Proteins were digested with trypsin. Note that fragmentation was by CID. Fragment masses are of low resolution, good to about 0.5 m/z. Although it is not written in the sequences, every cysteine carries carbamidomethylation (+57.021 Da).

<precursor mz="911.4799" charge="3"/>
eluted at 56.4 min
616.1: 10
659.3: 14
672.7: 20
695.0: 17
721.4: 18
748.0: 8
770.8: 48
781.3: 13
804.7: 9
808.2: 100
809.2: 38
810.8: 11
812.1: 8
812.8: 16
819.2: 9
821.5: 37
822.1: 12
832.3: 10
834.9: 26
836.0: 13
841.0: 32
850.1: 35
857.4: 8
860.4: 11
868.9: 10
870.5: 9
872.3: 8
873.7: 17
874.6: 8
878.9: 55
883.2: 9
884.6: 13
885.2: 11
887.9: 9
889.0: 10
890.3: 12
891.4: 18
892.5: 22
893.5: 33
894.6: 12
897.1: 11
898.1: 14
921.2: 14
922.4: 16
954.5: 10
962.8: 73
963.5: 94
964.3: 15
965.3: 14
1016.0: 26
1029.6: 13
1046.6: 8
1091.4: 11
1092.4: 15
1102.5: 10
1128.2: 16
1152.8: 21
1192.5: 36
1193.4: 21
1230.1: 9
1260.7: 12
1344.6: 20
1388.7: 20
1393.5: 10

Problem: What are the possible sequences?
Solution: LVHQTILCHQNPVTGLLPASYDQK, 0.99

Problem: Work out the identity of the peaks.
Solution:
808.2 → y7
921.2 → y8
1091.4 → y10
1192.5 → y11
1388.7 → y13
695.0 → y13²⁺
884.6 → y16²⁺
1128.2 → y20²⁺
1260.7 → y22²⁺
1102.5 → b9
1344.6 → b11
672.7 → b11²⁺
721.4 → b12²⁺
770.8 → b13²⁺
821.5 → b14²⁺
850.1 → b15²⁺
963.5 → b17²⁺
841.0 → y22³⁺ or b15-H2O²⁺
809.2 → y7+i
1193.4 → y11+i